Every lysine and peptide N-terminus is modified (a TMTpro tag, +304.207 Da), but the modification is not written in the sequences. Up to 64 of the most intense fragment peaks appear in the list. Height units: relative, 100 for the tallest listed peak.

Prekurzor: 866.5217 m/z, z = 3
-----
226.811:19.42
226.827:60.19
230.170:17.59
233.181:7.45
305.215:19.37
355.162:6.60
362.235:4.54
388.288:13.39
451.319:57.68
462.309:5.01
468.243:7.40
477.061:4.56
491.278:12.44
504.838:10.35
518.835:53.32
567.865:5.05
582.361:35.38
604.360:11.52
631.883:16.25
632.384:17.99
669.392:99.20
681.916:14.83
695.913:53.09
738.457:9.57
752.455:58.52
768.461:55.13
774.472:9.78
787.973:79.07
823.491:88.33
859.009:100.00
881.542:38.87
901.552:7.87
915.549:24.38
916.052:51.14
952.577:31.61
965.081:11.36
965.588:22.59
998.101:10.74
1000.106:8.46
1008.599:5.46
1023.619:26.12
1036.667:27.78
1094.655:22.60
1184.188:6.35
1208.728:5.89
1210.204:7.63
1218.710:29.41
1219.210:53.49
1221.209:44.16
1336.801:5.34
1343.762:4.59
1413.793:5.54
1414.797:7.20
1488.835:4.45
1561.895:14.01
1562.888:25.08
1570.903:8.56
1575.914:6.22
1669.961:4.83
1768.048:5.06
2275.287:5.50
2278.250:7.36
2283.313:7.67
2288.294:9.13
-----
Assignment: GELKPEQLAAALVSMK, secure, 99%
Calculated mass: 2596.5444 Da; Error: -0.4 ppm; Explained intensity: 71%; Neutral mass: 2596.543 Da; Residues whose order the peaks leave open: P5-E6
Fragment assignments: 305.215 whole tag; 355.162 PEQ internal; 362.235 b1; 451.319 y1; 468.243 PEQL internal; 491.278 b2; 518.835 b4 2+; 582.361 y2; 604.360 b3; 631.883 b6 2+; 632.384 b6 2+ 13C; 669.392 y3; 695.913 b7 2+; 752.455 b8 2+; 768.461 y4; 787.973 b9 2+; 823.491 b10 2+; 859.009 b11 2+; 881.542 y5; 915.549 b12 2+; 916.052 b12 2+ 13C; 952.577 y6; 965.081 b13 2+; 965.588 b13 2+ 13C; 1008.599 b14 2+; 1023.619 y7; 1036.667 b4; 1094.655 y8; 1561.895 y12; 1562.888 y12 13C

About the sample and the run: The enzyme used for digestion was trypsin. MS instrument: Orbitrap Fusion Lumos.